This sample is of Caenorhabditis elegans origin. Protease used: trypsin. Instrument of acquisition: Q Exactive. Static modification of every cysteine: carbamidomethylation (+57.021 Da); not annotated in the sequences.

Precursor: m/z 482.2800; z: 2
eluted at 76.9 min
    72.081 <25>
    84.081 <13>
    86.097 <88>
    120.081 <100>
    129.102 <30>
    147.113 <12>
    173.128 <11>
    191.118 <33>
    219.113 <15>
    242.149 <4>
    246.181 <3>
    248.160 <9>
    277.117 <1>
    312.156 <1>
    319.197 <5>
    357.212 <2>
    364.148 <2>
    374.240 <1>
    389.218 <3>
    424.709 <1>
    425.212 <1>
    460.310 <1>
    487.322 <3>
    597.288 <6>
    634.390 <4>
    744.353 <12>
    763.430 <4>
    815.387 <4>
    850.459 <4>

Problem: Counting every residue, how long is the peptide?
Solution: Residues: 8.

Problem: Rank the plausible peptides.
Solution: LSEFLQVK, firm

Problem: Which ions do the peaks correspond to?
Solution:
| m/z | ion |
|---|---|
| 120.08 | Imm-F |
| 86.10 | Imm-L/I |
| 129.10 | y1-H2O |
| 72.08 | Imm-V |
| 84.08 | Imm-K-NH3 |
| 147.11 | y1 |
| 173.13 | a2 |
| 634.39 | y5 |
| 850.46 | y7 |
| 763.43 | y6 |
| 242.15 | LQ internal |
| 246.18 | y2 |
| 389.22 | FLQ internal |
| 487.32 | y4 |
| 357.21 | y3-NH3 |
| 364.15 | SEF internal |
| 312.16 | b3-H2O |
| 374.24 | y3 |
| 277.12 | EF internal |

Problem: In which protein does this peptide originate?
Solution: Dual specificity mitogen-activated protein kinase kinase mek-2 (mek-2, Q10664), residues 55 to 62.

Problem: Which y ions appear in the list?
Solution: y1, y2, y3, y4, y5, y6 and y7.

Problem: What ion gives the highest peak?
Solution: m/z 120.081 = Imm-F; the immonium ion of phenylalanine.